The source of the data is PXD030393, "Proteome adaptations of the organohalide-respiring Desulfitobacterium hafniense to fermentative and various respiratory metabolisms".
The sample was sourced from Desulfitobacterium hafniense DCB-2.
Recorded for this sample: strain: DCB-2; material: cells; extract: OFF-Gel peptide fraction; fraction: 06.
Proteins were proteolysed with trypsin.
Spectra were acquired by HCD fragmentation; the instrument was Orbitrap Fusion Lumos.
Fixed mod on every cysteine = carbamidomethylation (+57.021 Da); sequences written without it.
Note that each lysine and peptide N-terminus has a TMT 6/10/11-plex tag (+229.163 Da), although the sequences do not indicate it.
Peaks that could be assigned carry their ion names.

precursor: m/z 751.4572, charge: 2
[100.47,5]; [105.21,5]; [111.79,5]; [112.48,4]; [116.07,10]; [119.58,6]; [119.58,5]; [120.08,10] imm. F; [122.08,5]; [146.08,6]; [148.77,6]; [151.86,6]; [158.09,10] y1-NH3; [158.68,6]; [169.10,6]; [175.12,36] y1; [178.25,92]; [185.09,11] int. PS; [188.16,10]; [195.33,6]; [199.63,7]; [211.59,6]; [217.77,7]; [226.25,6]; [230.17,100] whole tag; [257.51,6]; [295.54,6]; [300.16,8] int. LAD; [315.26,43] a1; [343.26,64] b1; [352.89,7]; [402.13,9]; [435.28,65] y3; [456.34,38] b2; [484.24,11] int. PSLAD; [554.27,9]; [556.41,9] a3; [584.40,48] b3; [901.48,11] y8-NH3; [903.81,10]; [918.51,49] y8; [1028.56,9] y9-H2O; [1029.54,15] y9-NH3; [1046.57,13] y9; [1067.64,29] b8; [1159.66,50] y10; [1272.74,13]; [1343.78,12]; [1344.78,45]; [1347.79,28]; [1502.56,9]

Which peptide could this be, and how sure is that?
IIQPSLADFLR (0.98)

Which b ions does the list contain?
b1, b2, b3 and b8.

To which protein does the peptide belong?
Flagellar hook-associated protein 3 (Dhaf_4194, B8FTV9), residues 317 to 327.